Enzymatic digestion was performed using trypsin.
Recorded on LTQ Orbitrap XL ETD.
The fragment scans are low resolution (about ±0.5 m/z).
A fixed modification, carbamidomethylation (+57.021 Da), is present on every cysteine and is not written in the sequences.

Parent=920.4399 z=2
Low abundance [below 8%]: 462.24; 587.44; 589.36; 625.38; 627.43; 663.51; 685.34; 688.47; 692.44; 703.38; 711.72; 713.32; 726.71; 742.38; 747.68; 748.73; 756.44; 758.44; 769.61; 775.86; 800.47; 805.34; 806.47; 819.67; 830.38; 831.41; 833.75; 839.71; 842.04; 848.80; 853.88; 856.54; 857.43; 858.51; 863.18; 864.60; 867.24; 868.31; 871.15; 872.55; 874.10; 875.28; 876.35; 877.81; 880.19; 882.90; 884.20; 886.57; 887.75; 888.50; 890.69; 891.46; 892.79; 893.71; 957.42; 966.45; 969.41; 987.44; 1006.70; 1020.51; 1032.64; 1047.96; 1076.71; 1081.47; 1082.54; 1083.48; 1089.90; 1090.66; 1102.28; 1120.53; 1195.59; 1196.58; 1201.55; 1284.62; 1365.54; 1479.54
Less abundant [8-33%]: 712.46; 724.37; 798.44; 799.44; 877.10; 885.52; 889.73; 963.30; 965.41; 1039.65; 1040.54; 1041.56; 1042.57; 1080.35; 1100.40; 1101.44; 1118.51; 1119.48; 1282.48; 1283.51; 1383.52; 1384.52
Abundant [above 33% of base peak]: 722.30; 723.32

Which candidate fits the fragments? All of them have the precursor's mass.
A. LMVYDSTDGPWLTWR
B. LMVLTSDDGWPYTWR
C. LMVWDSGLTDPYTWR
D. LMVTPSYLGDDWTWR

B; LMVLTSDDGWPYTWR. Matched b and y ions per candidate: 5 for A, 14 for B, 8 for C and 4 for D.

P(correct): 0.99
Peak identities:
462.24 → y(3)
625.38 → y(4)
722.30 → y(5)
723.32 → y(5) isotope
742.38 → b(7)-H2O
798.44 → y(13)^2+
875.28 → b(8)
965.41 → y(7)
966.45 → y(7) isotope
1080.35 → y(8)
1081.47 → y(8) isotope
1100.40 → b(10)-H2O
1101.44 → b(10)-H2O isotope
1118.51 → b(10)
1119.48 → b(10) isotope
1282.48 → y(10)
1365.54 → y(11)-H2O
1383.52 → y(11)
1384.52 → y(11) isotope